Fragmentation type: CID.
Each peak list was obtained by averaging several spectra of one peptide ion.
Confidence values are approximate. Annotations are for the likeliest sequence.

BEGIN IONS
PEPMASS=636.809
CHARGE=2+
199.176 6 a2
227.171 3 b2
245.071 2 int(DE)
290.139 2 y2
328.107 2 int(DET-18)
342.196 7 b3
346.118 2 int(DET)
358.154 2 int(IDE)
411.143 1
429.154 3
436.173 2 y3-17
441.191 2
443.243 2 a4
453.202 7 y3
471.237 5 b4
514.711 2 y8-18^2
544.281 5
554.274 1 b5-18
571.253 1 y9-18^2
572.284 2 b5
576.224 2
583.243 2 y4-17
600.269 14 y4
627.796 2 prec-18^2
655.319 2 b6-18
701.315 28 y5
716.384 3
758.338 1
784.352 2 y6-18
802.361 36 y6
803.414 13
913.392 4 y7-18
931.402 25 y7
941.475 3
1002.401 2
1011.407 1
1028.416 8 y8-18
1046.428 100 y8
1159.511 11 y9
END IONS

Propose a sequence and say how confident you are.
1. LIDETTFYDR (secure, 99%)

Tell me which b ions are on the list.
b2, b3, b4 and b5.

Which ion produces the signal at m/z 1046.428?
That peak, m/z 1046.428, is y8: the last 8 residues (DETTFYDR), charge 1+.

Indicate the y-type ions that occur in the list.
y2, y3, y4, y5, y6, y7, y8 and y9.

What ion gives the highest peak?
The m/z 1046.428 peak is y8, meaning the last 8 residues (DETTFYDR), charge 1+.